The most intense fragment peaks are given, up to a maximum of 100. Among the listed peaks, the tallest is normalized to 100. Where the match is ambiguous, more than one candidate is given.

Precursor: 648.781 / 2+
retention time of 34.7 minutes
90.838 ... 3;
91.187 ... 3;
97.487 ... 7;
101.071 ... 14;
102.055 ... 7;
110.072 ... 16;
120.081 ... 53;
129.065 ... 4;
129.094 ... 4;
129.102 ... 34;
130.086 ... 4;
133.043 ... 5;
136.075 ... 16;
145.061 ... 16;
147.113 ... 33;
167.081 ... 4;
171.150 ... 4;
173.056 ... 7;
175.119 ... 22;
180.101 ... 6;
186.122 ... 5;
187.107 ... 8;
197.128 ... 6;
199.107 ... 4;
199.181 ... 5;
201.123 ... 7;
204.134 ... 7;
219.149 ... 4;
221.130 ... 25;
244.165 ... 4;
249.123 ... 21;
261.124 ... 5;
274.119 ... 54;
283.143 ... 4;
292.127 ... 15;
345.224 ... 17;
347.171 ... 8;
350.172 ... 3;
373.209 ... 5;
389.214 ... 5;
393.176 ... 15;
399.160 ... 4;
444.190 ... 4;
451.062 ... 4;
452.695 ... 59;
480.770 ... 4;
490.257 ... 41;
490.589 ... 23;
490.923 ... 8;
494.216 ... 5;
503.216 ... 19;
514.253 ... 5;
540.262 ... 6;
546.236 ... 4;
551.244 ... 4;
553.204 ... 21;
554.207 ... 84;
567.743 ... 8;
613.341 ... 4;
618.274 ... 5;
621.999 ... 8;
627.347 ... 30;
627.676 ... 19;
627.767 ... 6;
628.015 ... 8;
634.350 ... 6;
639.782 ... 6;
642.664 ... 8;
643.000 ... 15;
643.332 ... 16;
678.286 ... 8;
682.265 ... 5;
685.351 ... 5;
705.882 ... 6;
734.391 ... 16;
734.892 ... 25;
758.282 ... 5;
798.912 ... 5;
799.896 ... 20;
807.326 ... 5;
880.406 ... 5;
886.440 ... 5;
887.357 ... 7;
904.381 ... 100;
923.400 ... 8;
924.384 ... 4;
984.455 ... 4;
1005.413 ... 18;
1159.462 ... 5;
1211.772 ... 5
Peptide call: [+43.0058]-TFTPEC[+57.0215]ENQK
How sure: confident
Formula: C53H81N15O21S
Theoretical neutral mass: 1295.5452 Da
From protein: Zinc finger protein 462 (ZNF462, Q96JM2)
Protein's organism: Homo sapiens
Residues whose order the peaks leave open: C6-E7, N8-Q9
Marked peaks: immonium Q 101.071; immonium E 102.055; immonium F 120.081; y1-H2O 129.102; y1-NH3 130.086; immonium C(cam) 133.043; b1 145.061; y1 147.113; b2-H2O 274.119; b2 292.127; y3 389.214; b3 393.176; y7++ 452.695; y8-H2O++ 494.216; y8++ 503.216; y9-H2O++ 567.743; precursor-H2O++ 639.782; y5 678.286; y6 807.326; y7-NH3 887.357; y7 904.381

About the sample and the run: Species sampled: Homo sapiens. Sample details: strain: U2OS; treatment: untreated; time: 0 h; extract: His10-SUMO-2 conjugate purification (denaturing). Protease: trypsin. Fragmentation method: HCD.